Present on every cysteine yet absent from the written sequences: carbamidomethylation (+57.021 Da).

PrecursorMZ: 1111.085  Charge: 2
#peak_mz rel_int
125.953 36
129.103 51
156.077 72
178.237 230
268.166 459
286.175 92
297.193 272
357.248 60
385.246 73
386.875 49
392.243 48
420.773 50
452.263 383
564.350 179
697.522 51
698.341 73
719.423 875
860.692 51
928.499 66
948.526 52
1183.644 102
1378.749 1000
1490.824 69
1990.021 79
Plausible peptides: {"ATLVSNEQPVSFTGAPGLPAKH": 0.90}
Chemical formula: C99H157N27O31; Matched intensity: 80%; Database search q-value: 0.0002; Protein: Calcium channel flower (LOC113501107, A0A7E5WCP3); Protein's organism: Trichoplusia ni; Residues the ladder does not order: A1-L3, S5-Q8, P9-F12, T13-A15, P16-L18, P19-K21
Peak identities: 156.077 is y1, 268.166 is b3-18, 286.175 is b3, 297.193 is int(PAK), 357.248 is a4, 385.246 is b4, 452.263 is y4, 564.350 is int(PGLPAK), 698.341 is b7-17, 719.423 is y7, 948.526 is y10, 1378.749 is y14

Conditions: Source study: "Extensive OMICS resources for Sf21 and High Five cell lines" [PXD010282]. The study's record names Spodoptera frugiperda and Trichoplusia ni. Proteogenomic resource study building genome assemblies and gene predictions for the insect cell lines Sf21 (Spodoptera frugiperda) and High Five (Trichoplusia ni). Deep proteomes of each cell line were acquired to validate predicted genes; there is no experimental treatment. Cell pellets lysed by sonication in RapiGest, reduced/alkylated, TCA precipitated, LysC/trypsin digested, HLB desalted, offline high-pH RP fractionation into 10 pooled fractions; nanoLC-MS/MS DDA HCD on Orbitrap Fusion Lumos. Experimental condition: strain: High Five; material: cells; extract: tryptic peptides, high pH reversed-phase prefractionated; method: MaxQuant Andromeda peak list, HCD FTMS. Peptides were produced with trypsin as the protease. Fragment m/z values are singly charged equivalents where a charge could be assigned, and as recorded otherwise.